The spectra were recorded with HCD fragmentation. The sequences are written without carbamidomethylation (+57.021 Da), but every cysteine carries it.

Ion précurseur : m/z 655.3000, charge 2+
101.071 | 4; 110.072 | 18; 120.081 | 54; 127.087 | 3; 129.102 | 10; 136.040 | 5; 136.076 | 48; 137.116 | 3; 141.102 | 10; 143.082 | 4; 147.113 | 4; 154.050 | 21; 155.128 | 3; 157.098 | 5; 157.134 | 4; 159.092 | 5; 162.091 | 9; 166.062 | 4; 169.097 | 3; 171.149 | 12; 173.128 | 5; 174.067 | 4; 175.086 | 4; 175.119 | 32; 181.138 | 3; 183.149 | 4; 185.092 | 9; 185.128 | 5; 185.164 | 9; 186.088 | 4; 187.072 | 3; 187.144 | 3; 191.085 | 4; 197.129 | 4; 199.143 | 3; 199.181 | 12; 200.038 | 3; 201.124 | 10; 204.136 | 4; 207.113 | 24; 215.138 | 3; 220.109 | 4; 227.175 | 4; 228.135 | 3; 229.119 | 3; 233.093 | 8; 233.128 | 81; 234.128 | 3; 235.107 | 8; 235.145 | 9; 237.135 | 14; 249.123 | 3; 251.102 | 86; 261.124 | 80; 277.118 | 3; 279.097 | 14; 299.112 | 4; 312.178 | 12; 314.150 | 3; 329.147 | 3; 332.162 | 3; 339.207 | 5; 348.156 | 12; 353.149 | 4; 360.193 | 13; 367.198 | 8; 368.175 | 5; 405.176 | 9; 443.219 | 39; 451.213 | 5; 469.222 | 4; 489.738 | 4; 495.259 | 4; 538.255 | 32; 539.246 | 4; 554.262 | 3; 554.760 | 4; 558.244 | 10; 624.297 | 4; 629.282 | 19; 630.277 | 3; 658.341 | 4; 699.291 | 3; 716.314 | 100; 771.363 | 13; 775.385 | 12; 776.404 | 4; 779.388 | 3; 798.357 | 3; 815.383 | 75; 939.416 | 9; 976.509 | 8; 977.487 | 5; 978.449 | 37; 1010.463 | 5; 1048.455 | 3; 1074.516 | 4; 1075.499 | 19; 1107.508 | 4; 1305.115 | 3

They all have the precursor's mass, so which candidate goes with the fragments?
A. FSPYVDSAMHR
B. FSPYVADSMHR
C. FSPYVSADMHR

C, i.e. FSPYVSADMHR. The counts of b and y ions that match are 10 for A, 10 for B and 12 for C.

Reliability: 90%
Peak identities: 175.119: y1; 312.178: y2; 443.219: y3; 558.244: y4; 629.282: y5; 716.314: y6; 815.383: y7; 978.449: y8; 1075.499: y9; 538.255: y9++; 235.107: b2; 332.162: b3; 699.291: y6-NH3; 798.357: y7-NH3; 314.150: b3-H2O; 207.113: a2; 157.098: int. SP-CO; 185.092: int. SP; 187.072: int. AD; 233.128: int. PY-CO; 261.124: int. PY; 348.156: int. SPY; 360.193: int. PYV; 110.072: immonium H; 120.081: immonium F; 136.076: immonium Y